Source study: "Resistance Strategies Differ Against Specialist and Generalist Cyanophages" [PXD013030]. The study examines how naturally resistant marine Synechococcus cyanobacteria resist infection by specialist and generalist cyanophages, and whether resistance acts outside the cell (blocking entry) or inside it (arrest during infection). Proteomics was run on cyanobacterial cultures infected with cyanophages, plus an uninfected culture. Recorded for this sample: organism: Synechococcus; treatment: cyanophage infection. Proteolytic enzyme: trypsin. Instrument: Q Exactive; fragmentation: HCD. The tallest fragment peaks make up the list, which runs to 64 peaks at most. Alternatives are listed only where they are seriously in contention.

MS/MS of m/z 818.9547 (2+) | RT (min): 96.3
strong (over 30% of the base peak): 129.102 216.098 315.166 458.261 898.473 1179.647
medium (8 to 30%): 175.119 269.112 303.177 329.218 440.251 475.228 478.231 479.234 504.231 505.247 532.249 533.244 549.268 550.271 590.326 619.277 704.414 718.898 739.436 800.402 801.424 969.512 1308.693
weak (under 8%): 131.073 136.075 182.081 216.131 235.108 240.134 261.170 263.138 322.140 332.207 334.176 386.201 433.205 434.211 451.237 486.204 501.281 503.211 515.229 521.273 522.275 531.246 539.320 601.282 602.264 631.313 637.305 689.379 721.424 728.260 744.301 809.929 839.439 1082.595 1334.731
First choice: LSKEPLAPAVVGGDQR (high)
Modified residues: none
Mass error: +0.3 ppm
Share of listed intensity explained: 48%
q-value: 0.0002
Interpreted peaks: y1 at 175.119, int APA at 240.134, y2 at 303.177, b3 at 329.218, b4-H2O at 440.251, b4 at 458.261, y4 at 475.228, y5 at 532.249, y12++ at 590.326, y6 at 631.313, y14++ at 718.898, b7-H2O at 721.424, b7 at 739.436, y8 at 801.424, y9 at 898.473, y10 at 969.512, y11 at 1082.595, y12 at 1179.647, y13 at 1308.693, b14 at 1334.731